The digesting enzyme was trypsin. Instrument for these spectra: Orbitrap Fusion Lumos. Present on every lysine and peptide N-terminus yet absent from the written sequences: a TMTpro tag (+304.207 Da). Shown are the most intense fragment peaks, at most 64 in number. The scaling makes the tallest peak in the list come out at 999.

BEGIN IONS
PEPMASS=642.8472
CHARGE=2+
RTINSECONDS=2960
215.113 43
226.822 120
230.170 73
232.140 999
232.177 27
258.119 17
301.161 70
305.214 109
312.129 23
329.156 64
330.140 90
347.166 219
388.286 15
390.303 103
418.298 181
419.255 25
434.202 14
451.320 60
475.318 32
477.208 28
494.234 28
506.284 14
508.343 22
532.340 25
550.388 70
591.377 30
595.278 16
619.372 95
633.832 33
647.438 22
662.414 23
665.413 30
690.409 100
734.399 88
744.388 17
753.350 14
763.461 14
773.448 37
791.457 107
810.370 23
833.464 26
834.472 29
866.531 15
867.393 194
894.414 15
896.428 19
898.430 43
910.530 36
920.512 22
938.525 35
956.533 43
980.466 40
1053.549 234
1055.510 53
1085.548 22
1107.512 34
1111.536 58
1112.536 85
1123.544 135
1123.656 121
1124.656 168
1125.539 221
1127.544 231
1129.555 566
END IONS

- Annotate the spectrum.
  y2: 232.140
y3: 347.166
y4: 494.234
y5: 595.278
y7: 753.350
y8: 810.370
y9: 867.393
y9++: 434.202
b1: 418.298
b2: 475.318
b3: 532.340
b4: 619.372
b5: 690.409
b6: 791.457
b7: 938.525
b8: 1053.549
y2-NH3: 215.113
y3-H2O: 329.156
y3-NH3: 330.140
y4-NH3: 477.208
b6-H2O: 773.448
b7-H2O: 920.512
a1: 390.303
a4: 591.377
a5: 662.414
a6: 763.461
a7: 910.530
intact tag: 305.214

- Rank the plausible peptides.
  IGGSATFN[Deamidated]GR [0.99]